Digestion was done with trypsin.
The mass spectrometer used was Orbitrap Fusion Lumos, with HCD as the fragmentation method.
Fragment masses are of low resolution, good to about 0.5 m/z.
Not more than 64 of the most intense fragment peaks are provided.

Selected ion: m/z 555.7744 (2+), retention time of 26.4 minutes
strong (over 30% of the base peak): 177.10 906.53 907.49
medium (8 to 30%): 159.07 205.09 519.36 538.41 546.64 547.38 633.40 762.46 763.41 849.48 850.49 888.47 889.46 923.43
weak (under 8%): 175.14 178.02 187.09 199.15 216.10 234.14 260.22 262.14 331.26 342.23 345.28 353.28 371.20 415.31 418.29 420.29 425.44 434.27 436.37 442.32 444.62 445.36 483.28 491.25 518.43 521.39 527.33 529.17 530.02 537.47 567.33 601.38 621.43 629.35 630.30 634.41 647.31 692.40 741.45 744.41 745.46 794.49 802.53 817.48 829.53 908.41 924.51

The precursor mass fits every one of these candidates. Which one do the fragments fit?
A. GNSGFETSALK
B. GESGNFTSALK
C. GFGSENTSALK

Choice C (GFGSENTSALK).

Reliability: 0.99
Assignments:
177.10	a2
187.09	b2-H2O
205.09	b2
234.14	a3
260.22	y2
262.14	b3
418.29	y4
519.36	y5
527.33	y10++
546.64	precursor-H2O++
633.40	y6
634.41	y6 iso1
744.41	y7-H2O
762.46	y7
763.41	y7 iso1
849.48	y8
850.49	y8 iso1
888.47	y9-H2O
906.53	y9
907.49	y9 iso1